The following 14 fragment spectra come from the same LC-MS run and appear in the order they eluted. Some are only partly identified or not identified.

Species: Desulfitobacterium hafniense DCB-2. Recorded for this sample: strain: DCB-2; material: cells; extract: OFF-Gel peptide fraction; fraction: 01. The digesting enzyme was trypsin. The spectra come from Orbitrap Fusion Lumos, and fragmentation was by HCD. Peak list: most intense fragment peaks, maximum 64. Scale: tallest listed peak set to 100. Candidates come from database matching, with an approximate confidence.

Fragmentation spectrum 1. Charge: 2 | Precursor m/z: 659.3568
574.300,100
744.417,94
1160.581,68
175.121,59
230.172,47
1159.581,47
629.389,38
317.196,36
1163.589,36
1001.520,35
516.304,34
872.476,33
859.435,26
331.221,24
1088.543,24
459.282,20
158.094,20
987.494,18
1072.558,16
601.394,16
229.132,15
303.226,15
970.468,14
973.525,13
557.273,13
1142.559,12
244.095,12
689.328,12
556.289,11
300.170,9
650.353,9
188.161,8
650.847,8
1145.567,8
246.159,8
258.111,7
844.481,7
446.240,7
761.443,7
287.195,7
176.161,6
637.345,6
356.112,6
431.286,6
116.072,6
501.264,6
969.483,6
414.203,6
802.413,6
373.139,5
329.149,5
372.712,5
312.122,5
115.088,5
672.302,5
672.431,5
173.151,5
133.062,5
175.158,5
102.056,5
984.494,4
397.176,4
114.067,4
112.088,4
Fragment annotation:
| m/z | ion |
|---|---|
| 102.06 | E immonium |
| 112.09 | R-NH3 immonium |
| 158.09 | y1-NH3 |
| 175.12 | y1 |
| 229.13 | y2-NH3 |
| 230.17 | tag ion |
| 244.10 | DQ internal |
| 246.16 | y2 |
| 258.11 | QE internal |
| 300.17 | y3-NH3 |
| 303.23 | a1 |
| 317.20 | y3 |
| 329.15 | QEA internal |
| 331.22 | b1 |
| 373.14 | DQE internal |
| 414.20 | QGLD internal |
| 431.29 | a2 |
| 446.24 | y4 |
| 459.28 | b2 |
| 516.30 | b3 |
| 556.29 | y5-H2O |
| 557.27 | y5-NH3 |
| 574.30 | y5 |
| 601.39 | a4 |
| 629.39 | b4 |
| 650.35 | parent-H2O 2+ |
| 650.85 | parent-NH3 2+ |
| 672.30 | y6-NH3 |
| 689.33 | y6 |
| 744.42 | b5 |
| 802.41 | y7 |
| 844.48 | a6 |
| 859.44 | y8 |
| 872.48 | b6 |
| 969.48 | y9-H2O |
| 970.47 | y9-NH3 |
| 973.53 | a7 |
| 984.49 | b7-NH3 |
| 987.49 | y9 |
| 1001.52 | b7 |
| 1072.56 | b8 |
Best hit: [+229.1629]-TQGLDQEAAR - secure
Chemical formula: C51[13C]4H93N16[15N]O20 | Error: +7.8 ppm | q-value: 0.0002 | Order not shown by the fragments: none

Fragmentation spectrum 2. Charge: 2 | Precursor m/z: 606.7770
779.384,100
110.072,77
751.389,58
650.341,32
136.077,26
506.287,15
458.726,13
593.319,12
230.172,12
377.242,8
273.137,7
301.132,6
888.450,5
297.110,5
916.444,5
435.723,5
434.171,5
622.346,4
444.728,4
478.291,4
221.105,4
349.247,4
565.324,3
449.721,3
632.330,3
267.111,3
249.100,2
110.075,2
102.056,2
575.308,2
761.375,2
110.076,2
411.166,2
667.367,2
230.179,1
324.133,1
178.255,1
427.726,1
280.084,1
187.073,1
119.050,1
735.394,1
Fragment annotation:
| m/z | ion |
|---|---|
| 102.06 | E immonium |
| 110.07 | H immonium |
| 136.08 | Y immonium |
| 187.07 | GE internal |
| 230.17 | tag ion |
| 249.10 | EH-H2O internal |
| 267.11 | EH internal |
| 273.14 | HY-CO internal |
| 297.11 | y2 |
| 301.13 | HY internal |
| 324.13 | GEH internal |
| 349.25 | a1 |
| 377.24 | b1 |
| 411.17 | SGEH internal |
| 434.17 | y3 |
| 449.72 | b6-H2O 2+ |
| 458.73 | b6 2+ |
| 478.29 | a2 |
| 506.29 | b2 |
| 565.32 | a3 |
| 575.31 | b3-H2O |
| 593.32 | b3 |
| 622.35 | a4 |
| 632.33 | b4-H2O |
| 650.34 | b4 |
| 751.39 | a5 |
| 761.38 | b5-H2O |
| 779.38 | b5 |
| 888.45 | a6 |
| 916.44 | b6 |
Best hit: [+229.1629]-FESGEHYD - secure
Chemical formula: C51[13C]4H74N11[15N]O19 | Error: +8.0 ppm | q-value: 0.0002 | Order not shown by the fragments: Y7-D8

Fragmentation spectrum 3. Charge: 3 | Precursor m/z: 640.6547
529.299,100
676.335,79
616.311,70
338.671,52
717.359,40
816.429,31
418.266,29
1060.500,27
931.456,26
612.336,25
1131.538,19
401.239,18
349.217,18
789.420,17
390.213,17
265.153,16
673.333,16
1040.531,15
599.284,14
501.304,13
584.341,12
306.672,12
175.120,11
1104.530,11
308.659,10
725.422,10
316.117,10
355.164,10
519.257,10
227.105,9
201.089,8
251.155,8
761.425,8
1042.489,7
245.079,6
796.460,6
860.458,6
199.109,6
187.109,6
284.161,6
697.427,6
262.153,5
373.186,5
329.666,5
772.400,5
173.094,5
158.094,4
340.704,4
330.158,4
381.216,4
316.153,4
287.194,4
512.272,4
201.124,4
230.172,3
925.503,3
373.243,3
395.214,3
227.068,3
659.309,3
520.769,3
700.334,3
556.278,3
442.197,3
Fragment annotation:
| m/z | ion |
|---|---|
| 158.09 | y1-NH3 |
| 173.09 | AE-CO internal |
| 175.12 | y1 |
| 199.11 | TP internal |
| 201.09 | AE internal |
| 201.12 | VT internal |
| 227.07 | ED-H2O internal |
| 227.11 | PE internal |
| 230.17 | tag ion |
| 245.08 | ED internal |
| 262.15 | y2 |
| 287.19 | b1 |
| 308.66 | y5 2+ |
| 316.12 | AED internal |
| 316.15 | DVT internal |
| 355.16 | PEQ internal |
| 373.19 | y3-NH3 |
| 373.24 | a2 |
| 390.21 | y3 |
| 401.24 | b2 |
| 442.20 | PEQS internal |
| 501.30 | a3 |
| 512.27 | b3-NH3 |
| 519.26 | y4 |
| 529.30 | b3 |
| 599.28 | y5-NH3 |
| 612.34 | b4-CH4SO |
| 616.31 | y5 |
| 659.31 | b4-NH3 |
| 676.34 | b4 |
| 700.33 | y6-NH3 |
| 717.36 | y6 |
| 725.42 | b5-CH4SO |
| 761.43 | a5 |
| 772.40 | b5-NH3 |
| 789.42 | b5 |
| 796.46 | b6-CH4SO |
| 816.43 | y7 |
| 860.46 | b6 |
| 925.50 | b7-CH4SO |
| 931.46 | y8 |
| 1040.53 | b8-CH4SO |
| 1042.49 | y9-H2O |
| 1060.50 | y9 |
| 1104.53 | b8 |
| 1131.54 | y10 |
Best hit: [+229.1629]-GNQM[+15.9949]IAEDVTPEQSR - secure
Chemical formula: C75[13C]4H131N22[15N]O30S | Error: +8.6 ppm | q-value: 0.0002 | Order not shown by the fragments: none

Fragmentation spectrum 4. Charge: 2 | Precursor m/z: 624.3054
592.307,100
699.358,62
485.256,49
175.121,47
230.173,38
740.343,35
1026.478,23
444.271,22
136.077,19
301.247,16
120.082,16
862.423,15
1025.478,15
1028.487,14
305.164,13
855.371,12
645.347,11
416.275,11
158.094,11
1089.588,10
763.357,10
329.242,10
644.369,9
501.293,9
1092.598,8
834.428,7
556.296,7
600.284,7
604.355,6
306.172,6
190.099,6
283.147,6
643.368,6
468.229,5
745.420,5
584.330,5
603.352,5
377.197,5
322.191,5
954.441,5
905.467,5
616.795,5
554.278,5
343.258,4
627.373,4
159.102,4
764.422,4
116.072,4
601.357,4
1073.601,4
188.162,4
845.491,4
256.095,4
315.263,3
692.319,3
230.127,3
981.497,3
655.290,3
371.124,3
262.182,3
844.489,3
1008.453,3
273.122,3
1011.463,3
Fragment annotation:
| m/z | ion |
|---|---|
| 120.08 | F immonium |
| 136.08 | Y immonium |
| 158.09 | y1-NH3 |
| 175.12 | y1 |
| 230.17 | tag ion |
| 301.25 | a1 |
| 305.16 | y2-NH3 |
| 322.19 | y2 |
| 329.24 | b1 |
| 416.28 | a2 |
| 444.27 | b2 |
| 468.23 | y3-NH3 |
| 485.26 | y3 |
| 501.29 | b3 |
| 584.33 | b4-CH4SO |
| 592.31 | parent-CH4SO 2+ |
| 600.28 | y4 |
| 699.36 | b5-CH4SO |
| 740.34 | y6-CH4SO |
| 763.36 | b5 |
| 855.37 | y7-CH4SO |
| 862.42 | b6-CH4SO |
Best hit: [+229.1629]-VDGM[+15.9949]DYFR - secure
Chemical formula: C52[13C]4H83N12[15N]O17S | Error: +8.6 ppm | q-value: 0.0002 | Order not shown by the fragments: none

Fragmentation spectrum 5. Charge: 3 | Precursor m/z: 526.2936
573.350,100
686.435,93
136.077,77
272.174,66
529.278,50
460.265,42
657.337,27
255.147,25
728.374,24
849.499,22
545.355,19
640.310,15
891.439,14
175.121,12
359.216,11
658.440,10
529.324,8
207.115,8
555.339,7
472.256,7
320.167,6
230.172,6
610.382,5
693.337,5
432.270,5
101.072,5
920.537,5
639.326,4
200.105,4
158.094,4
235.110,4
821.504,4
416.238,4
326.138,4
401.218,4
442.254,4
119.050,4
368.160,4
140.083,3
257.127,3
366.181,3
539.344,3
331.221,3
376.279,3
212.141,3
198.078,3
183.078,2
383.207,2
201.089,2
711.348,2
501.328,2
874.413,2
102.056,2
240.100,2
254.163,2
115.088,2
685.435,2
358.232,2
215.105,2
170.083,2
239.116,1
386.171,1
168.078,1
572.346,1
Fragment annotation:
| m/z | ion |
|---|---|
| 101.07 | Q immonium |
| 102.06 | E immonium |
| 136.08 | Y immonium |
| 158.09 | y1-NH3 |
| 175.12 | y1 |
| 183.08 | AE-H2O internal |
| 200.11 | AQ internal |
| 201.09 | AE internal |
| 207.12 | YA-CO internal |
| 230.17 | tag ion |
| 235.11 | YA internal |
| 254.16 | y2-H2O |
| 255.15 | y2-NH3 |
| 257.13 | AQG internal |
| 272.17 | y2 |
| 320.17 | y6-H2O 2+ |
| 331.22 | a1 |
| 359.22 | b1 |
| 383.21 | y3-H2O |
| 386.17 | QGAE internal |
| 401.22 | y3 |
| 432.27 | a2 |
| 442.25 | b2-H2O |
| 460.27 | b2 |
| 472.26 | y4 |
| 529.28 | y5 |
| 545.36 | a3 |
| 555.34 | b3-H2O |
| 573.35 | b3 |
| 639.33 | y6-H2O |
| 640.31 | y6-NH3 |
| 657.34 | y6 |
| 658.44 | a4 |
| 686.44 | b4 |
| 711.35 | y7-NH3 |
| 728.37 | y7 |
| 821.50 | a5 |
| 849.50 | b5 |
| 874.41 | y8-NH3 |
| 891.44 | y8 |
| 920.54 | b6 |
Best hit: [+229.1629]-ETLIYAQGAEPR - secure
Chemical formula: C67[13C]4H114N17[15N]O22 | Error: +8.2 ppm | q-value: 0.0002 | Order not shown by the fragments: none

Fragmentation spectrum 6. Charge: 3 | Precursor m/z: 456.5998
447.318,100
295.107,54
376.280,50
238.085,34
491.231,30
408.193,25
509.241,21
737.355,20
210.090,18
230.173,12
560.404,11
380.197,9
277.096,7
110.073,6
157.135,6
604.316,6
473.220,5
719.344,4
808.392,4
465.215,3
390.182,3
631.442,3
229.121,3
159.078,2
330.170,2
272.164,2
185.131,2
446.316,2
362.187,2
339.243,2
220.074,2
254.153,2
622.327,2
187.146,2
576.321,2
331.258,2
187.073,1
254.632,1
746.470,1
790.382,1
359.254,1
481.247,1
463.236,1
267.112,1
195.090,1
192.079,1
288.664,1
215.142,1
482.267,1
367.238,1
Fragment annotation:
| m/z | ion |
|---|---|
| 359.25 | y1-NH3 |
| 376.28 | y1 |
| 447.32 | y2 |
| 560.40 | y3 |
| 790.38 | b5-H2O |
| 808.39 | b5 |
Best hit: [+229.1629]-LSAC[+57.0215]M[+15.9949]IAK[+229.1629] - favoured / [+229.1629]-ISAC[+57.0215]M[+15.9949]IAK[+229.1629] - outside chance

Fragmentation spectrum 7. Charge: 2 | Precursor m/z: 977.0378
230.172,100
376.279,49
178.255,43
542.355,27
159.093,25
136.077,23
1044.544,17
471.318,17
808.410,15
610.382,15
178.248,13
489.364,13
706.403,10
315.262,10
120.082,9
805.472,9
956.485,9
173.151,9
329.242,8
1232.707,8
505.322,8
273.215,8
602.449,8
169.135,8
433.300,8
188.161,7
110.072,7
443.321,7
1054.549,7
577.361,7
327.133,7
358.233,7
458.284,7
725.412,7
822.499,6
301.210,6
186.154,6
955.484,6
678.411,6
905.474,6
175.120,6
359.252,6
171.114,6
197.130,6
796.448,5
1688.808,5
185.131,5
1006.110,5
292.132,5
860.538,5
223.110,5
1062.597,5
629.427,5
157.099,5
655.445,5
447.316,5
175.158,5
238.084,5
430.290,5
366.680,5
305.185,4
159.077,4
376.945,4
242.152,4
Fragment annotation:
| m/z | ion |
|---|---|
| 120.08 | F immonium |
| 230.17 | tag ion |
| 242.15 | GLA internal |
| 273.22 | a1 |
| 301.21 | b1 |
| 358.23 | b2 |
| 359.25 | y1-NH3 |
| 376.28 | y1 |
| 443.32 | a3 |
| 471.32 | b3 |
| 542.36 | b4 |
| 610.38 | y3 |
| 655.45 | b5 |
| 725.41 | y4 |
| 796.45 | y5 |
| 1044.54 | b8 |
Best hit: [+229.1629]-AGLALNC[+57.0215]DIADFSK[+229.1629] - secure
Chemical formula: C80[13C]8H143N19[15N]2O26S | Error: +8.6 ppm | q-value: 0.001 | Order not shown by the fragments: N6-D8, F12-S13

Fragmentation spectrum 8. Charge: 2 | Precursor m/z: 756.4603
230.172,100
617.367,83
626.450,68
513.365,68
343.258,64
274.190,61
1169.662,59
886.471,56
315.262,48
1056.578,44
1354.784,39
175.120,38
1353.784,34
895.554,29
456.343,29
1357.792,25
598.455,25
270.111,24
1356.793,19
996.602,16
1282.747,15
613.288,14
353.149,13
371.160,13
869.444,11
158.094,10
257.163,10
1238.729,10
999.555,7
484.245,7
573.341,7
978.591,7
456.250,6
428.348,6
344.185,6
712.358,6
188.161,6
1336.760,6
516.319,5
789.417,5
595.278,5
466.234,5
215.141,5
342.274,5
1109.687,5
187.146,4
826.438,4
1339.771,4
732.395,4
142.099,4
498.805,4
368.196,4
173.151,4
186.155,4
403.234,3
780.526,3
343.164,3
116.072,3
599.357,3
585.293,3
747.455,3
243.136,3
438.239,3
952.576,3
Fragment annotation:
| m/z | ion |
|---|---|
| 158.09 | y1-NH3 |
| 175.12 | y1 |
| 187.15 | TL-CO internal |
| 215.14 | TL internal |
| 230.17 | tag ion |
| 243.14 | LE internal |
| 257.16 | y2-NH3 |
| 270.11 | PGD internal |
| 274.19 | y2 |
| 315.26 | a1 |
| 343.26 | b1 |
| 344.19 | TLE internal |
| 371.16 | PGDT internal |
| 403.23 | y3 |
| 428.35 | a2 |
| 456.34 | b2 |
| 484.25 | PGDTL internal |
| 513.37 | b3 |
| 516.32 | y4 |
| 598.46 | a4 |
| 599.36 | y5-H2O |
| 613.29 | PGDTLE internal |
| 617.37 | y5 |
| 626.45 | b4 |
| 732.40 | y6 |
| 747.46 | parent-H2O 2+ |
| 780.53 | b6 |
| 789.42 | y7 |
| 869.44 | y8-NH3 |
| 886.47 | y8 |
| 895.55 | b7 |
| 978.59 | b8-H2O |
| 996.60 | b8 |
| 999.56 | y9 |
| 1056.58 | y10 |
| 1109.69 | b9 |
| 1169.66 | y11 |
| 1238.73 | b10 |
Best hit: [+229.1629]-IIGLPGDTLEVR - secure
Chemical formula: C65[13C]4H119N16[15N]O20 | Error: +9.2 ppm | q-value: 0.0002 | Order not shown by the fragments: none

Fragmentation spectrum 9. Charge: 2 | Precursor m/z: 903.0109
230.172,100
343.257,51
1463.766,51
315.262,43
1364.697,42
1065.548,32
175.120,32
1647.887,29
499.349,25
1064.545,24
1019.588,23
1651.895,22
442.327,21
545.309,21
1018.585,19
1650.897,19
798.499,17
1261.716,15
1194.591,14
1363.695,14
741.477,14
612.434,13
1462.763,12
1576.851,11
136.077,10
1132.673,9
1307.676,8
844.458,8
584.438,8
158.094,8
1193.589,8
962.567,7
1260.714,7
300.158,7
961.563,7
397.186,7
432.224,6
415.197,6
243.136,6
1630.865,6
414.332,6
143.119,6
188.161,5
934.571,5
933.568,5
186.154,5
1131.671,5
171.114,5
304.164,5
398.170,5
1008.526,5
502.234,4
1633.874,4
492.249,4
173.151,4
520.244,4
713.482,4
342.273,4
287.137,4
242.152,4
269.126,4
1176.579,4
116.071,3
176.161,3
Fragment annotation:
| m/z | ion |
|---|---|
| 136.08 | Y immonium |
| 143.12 | GL-CO internal |
| 158.09 | y1-NH3 |
| 171.11 | GL internal |
| 175.12 | y1 |
| 230.17 | tag ion |
| 242.15 | IQ internal |
| 243.14 | LE internal |
| 287.14 | y2-NH3 |
| 300.16 | GLE internal |
| 304.16 | y2 |
| 315.26 | a1 |
| 343.26 | b1 |
| 414.33 | a2 |
| 415.20 | y3-NH3 |
| 432.22 | y3 |
| 442.33 | b2 |
| 499.35 | b3 |
| 545.31 | y4 |
| 584.44 | a4 |
| 612.43 | b4 |
| 713.48 | a5 |
| 741.48 | b5 |
| 798.50 | b6 |
| 844.46 | y7 |
| 933.57 | a7 |
| 934.57 | a7 iso1 |
| 961.56 | b7 |
| 962.57 | b7 iso1 |
| 1018.59 | b8 |
| 1019.59 | b8 iso1 |
| 1064.55 | y9 |
| 1131.67 | b9 |
| 1193.59 | y10 |
| 1260.71 | b10 |
| 1363.70 | y12 |
| 1462.76 | y13 |
Best hit: [+229.1629]-IVGLEGYGLEIQER - secure
Chemical formula: C78[13C]4H134N19[15N]O25 | Error: +7.7 ppm | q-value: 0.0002 | Order not shown by the fragments: none

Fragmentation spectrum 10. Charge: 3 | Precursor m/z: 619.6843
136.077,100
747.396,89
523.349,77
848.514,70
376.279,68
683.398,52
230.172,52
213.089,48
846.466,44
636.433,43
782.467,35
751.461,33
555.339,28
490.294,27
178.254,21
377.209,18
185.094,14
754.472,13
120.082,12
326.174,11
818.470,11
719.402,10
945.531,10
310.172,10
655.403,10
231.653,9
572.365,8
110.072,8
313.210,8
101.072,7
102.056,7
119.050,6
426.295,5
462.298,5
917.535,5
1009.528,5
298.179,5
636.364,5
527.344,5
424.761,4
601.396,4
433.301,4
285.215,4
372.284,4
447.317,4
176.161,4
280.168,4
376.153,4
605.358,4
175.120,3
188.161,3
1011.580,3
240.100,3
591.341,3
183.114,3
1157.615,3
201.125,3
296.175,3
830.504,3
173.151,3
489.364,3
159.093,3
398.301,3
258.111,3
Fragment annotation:
| m/z | ion |
|---|---|
| 101.07 | Q immonium |
| 102.06 | E immonium |
| 120.08 | F immonium |
| 136.08 | Y immonium |
| 185.09 | PD-CO internal |
| 213.09 | PD internal |
| 230.17 | tag ion |
| 240.10 | EQ-H2O internal |
| 258.11 | EQ internal |
| 326.17 | PDI internal |
| 376.15 | YPD internal |
| 376.28 | y1 |
| 377.21 | b1 |
| 424.76 | y5 2+ |
| 426.30 | b2-CH4SO |
| 462.30 | a2 |
| 490.29 | b2 |
| 523.35 | y2 |
| 555.34 | b3-CH4SO |
| 591.34 | a3 |
| 636.43 | y3 |
| 683.40 | b4-CH4SO |
| 719.40 | a4 |
| 747.40 | b4 |
| 751.46 | y4 |
| 782.47 | b5-CH4SO |
| 818.47 | a5 |
| 830.50 | y5-H2O |
| 846.47 | b5 |
| 848.51 | y5 |
| 945.53 | b6-CH4SO |
| 1009.53 | b6 |
| 1011.58 | y6 |
| 1157.62 | b8-CH4SO |
Best hit: [+229.1629]-M[+15.9949]IEQVYPDIFK[+229.1629] - secure
Chemical formula: C81[13C]8H139N15[15N]2O23S | Error: +8.1 ppm | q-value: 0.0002 | Order not shown by the fragments: E3-Q4

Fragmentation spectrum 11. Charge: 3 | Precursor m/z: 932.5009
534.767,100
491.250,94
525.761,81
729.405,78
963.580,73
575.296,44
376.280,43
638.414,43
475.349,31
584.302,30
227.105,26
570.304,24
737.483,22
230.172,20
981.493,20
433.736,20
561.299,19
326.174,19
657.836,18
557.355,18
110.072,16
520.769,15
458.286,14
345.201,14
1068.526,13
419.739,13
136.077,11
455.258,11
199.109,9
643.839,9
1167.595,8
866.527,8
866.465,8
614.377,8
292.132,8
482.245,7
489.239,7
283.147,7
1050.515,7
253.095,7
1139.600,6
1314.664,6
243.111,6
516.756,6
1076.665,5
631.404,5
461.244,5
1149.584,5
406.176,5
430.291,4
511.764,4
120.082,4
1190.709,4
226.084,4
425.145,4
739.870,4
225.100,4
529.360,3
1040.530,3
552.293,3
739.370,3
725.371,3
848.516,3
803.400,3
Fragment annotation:
| m/z | ion |
|---|---|
| 110.07 | H immonium |
| 120.08 | F immonium |
| 136.08 | Y immonium |
| 199.11 | PE-CO internal |
| 225.10 | DH-CO internal |
| 227.11 | PE internal |
| 230.17 | tag ion |
| 243.11 | QN internal |
| 253.10 | DH internal |
| 292.13 | YQ internal |
| 326.17 | PEV internal |
| 345.20 | b1 |
| 376.28 | y1 |
| 406.18 | YQN internal |
| 425.15 | GDHD internal |
| 430.29 | a2 |
| 433.74 | b6 2+ |
| 458.29 | b2 |
| 475.35 | y2 |
| 482.25 | b7-H2O 2+ |
| 489.24 | PEVY internal |
| 491.25 | b7 2+ |
| 525.76 | b8-H2O 2+ |
| 529.36 | a3 |
| 534.77 | b8 2+ |
| 557.36 | b3 |
| 575.30 | b9-H2O 2+ |
| 584.30 | b9 2+ |
| 614.38 | b4 |
| 638.41 | y3 |
| 657.84 | b10 2+ |
| 729.41 | b5 |
| 737.48 | y4 |
| 739.37 | b11 2+ |
| 739.87 | b11 2+ iso1 |
| 803.40 | b12 2+ |
| 848.52 | y5-H2O |
| 866.47 | b6 |
| 866.53 | y5 |
| 963.58 | y6 |
| 981.49 | b7 |
| 1040.53 | a8 |
| 1050.52 | b8-H2O |
| 1068.53 | b8 |
| 1076.67 | y7 |
| 1139.60 | a9 |
| 1149.58 | b9-H2O |
| 1167.60 | b9 |
| 1190.71 | y8 |
| 1314.66 | b10 |
Best hit: [+229.1629]-DLVGDHDSVFYQNLPEVYVK[+229.1629] - secure
Chemical formula: C123[13C]8H197N27[15N]2O38 | Error: +8.1 ppm | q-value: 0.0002 | Order not shown by the fragments: none

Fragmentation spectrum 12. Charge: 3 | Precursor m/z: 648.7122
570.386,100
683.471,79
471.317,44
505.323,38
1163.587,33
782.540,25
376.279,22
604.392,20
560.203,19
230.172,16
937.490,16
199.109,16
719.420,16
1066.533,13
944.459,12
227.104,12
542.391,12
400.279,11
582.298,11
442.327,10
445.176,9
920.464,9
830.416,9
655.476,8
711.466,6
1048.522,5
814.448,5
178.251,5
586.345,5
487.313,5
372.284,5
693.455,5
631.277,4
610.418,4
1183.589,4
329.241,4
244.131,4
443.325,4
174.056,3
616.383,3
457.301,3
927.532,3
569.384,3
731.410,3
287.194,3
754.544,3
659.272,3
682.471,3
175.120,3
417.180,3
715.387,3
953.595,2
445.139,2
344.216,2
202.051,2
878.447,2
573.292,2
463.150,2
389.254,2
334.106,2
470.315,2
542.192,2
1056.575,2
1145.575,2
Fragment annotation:
| m/z | ion |
|---|---|
| 175.12 | y1 |
| 230.17 | tag ion |
| 329.24 | b1 |
| 389.25 | y3 |
| 442.33 | b2 |
| 610.42 | b4 |
| 616.38 | y5 |
| 683.47 | a5 |
| 693.46 | b5-H2O |
| 711.47 | b5 |
| 731.41 | y6 |
| 814.45 | y7-CH4SO |
| 878.45 | y7 |
| 927.53 | y8-CH4SO |
| 953.60 | b7 |
| 1056.58 | y9-CH4SO |
Best hit: [+229.1629]-VIPATLEIM[+15.9949]DNITIR - probable
Chemical formula: C83[13C]4H151N20[15N]O26S | Error: +9.4 ppm | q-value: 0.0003 | Order not shown by the fragments: P3-A4, L6-E7, N11-I12, T13-I14

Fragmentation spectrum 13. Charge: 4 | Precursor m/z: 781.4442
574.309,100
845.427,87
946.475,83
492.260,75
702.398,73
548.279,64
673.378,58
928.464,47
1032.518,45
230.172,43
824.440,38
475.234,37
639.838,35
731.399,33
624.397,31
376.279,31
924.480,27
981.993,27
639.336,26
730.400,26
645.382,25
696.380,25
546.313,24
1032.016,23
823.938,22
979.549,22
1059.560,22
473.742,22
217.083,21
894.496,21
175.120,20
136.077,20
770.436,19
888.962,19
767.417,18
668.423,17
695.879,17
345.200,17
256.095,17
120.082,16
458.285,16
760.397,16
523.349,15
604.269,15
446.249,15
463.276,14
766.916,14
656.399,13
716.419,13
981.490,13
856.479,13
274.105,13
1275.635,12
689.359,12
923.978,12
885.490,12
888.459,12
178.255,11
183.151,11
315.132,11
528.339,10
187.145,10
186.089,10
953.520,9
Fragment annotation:
| m/z | ion |
|---|---|
| 120.08 | F immonium |
| 230.17 | tag ion |
| 376.28 | y1 |
| 523.35 | y2 |
| 528.34 | b3 |
| 624.40 | y3 |
| 656.40 | b4 |
| 770.44 | b10 2+ |
| 856.48 | b6 |
| 885.49 | b12-H2O 2+ |
| 894.50 | b12 2+ |
| 979.55 | b14 2+ |
Best hit: [+229.1629]-NLAQAEPK[+229.1629]NDFTIGIVDDVTFK[+229.1629] - probable
Chemical formula: C133[13C]12H231N30[15N]3O42 | Error: +6.7 ppm | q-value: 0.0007 | Order not shown by the fragments: N1-A3, A5-E6, P7-D10, F11-T12, I13-G14, I15-V19

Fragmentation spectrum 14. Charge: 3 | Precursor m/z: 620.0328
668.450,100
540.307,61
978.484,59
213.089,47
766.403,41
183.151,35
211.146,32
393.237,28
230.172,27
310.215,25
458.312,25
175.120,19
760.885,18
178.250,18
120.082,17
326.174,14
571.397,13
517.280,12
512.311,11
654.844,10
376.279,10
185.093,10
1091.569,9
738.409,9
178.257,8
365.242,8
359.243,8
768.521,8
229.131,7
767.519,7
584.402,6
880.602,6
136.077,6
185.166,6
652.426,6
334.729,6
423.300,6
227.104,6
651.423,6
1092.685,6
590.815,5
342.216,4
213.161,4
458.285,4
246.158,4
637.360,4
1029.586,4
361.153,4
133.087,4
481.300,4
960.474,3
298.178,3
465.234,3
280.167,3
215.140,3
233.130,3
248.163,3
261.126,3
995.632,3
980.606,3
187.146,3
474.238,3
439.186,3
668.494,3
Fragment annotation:
| m/z | ion |
|---|---|
| 120.08 | F immonium |
| 136.08 | Y immonium |
| 175.12 | y1 |
| 183.15 | PL-CO internal |
| 185.09 | PD-CO internal |
| 185.17 | LV-CO internal |
| 211.15 | PL internal |
| 213.09 | PD internal |
| 213.16 | LV internal |
| 227.10 | PE internal |
| 229.13 | y2-NH3 |
| 230.17 | tag ion |
| 246.16 | y2 |
| 310.22 | LVP internal |
| 326.17 | PDL internal |
| 334.73 | y6 2+ |
| 342.22 | y3-NH3 |
| 359.24 | y3 |
| 365.24 | a1 |
| 393.24 | b1 |
| 423.30 | LVPL internal |
| 439.19 | PEPD internal |
| 458.31 | y4 |
| 512.31 | a2 |
| 540.31 | b2 |
| 571.40 | y5 |
| 637.36 | b3 |
| 651.42 | y6-NH3 |
| 668.45 | y6 |
| 738.41 | a4 |
| 766.40 | b4 |
| 767.52 | y7 |
| 880.60 | y8 |
| 960.47 | b6-H2O |
| 978.48 | b6 |
| 995.63 | y9 |
| 1091.57 | b7 |
| 1092.69 | y10 |
Best hit: [+229.1629]-YFPEPDLVPLVIAR - secure
Chemical formula: C87[13C]4H141N18[15N]O22 | Error: +8.7 ppm | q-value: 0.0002 | Order not shown by the fragments: none